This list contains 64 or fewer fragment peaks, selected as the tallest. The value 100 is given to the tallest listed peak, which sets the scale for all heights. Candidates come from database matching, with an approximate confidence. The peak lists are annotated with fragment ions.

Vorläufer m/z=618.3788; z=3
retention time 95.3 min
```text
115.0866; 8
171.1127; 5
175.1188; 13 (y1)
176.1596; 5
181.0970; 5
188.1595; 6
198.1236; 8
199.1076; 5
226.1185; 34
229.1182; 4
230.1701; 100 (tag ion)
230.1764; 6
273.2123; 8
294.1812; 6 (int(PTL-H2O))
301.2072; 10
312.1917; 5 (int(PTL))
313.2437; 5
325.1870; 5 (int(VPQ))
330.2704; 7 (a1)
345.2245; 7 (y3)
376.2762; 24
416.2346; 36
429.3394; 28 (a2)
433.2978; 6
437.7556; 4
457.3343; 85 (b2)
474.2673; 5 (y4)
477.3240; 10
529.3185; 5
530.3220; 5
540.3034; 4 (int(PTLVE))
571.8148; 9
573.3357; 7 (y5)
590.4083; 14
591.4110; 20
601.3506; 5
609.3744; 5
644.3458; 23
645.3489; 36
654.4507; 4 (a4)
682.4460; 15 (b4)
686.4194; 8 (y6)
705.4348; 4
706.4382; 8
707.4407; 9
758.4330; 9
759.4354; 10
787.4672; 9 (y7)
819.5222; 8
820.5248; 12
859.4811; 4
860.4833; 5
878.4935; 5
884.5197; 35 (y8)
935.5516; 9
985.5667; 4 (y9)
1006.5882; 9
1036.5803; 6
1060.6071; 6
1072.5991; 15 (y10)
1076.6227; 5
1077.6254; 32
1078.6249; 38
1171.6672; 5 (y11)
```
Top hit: K[TMT6plex]VPQVSTPTLVEVAR
Est. probability: 90%
Modified residues: a TMT 6/10/11-plex tag on K1 | Chemical formula: C80[13C]4H146N21[15N]O24 | Precursor mass error: +8.7 ppm | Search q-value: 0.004 | Neutral mass: 1852.115 Da

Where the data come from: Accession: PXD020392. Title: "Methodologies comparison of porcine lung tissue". Sample from Sus scrofa domesticus. The sample: material: lung tissue; tmt mix: control and hydrogen sulfide inhalation lung samples; fraction: fraction 4. The digestion used trypsin. Run on Orbitrap Fusion Lumos, fragmented with HCD.